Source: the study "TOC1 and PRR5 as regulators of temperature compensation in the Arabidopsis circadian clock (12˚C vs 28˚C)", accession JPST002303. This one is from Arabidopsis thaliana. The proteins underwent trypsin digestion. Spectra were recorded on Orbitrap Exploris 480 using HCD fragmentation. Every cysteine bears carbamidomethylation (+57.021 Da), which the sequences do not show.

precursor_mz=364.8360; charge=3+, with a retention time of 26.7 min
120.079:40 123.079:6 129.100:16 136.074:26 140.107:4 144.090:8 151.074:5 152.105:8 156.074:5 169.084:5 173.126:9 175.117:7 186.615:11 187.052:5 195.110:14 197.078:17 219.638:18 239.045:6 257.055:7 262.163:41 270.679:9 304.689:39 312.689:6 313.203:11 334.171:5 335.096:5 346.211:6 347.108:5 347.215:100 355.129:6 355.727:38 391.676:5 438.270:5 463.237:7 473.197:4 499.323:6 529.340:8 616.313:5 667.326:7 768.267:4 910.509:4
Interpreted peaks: 175.12 = y1, 463.24 = y3, 667.33 = y5, 334.17 = y5++, 120.08 = imm. F, 136.07 = imm. Y
Sequence: FYDGFCKR
Est. probability: 90%
Explained intensity: 17% | Bond coverage: 3 of 7 | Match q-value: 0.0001 | Source protein: Probable alpha,alpha-trehalose-phosphate synthase [UDP-forming] 7 (TPS7, Q9LMI0) | Protein's organism: Arabidopsis thaliana | Residues whose order the peaks leave open: F1-D3, G4-F5, C6-K7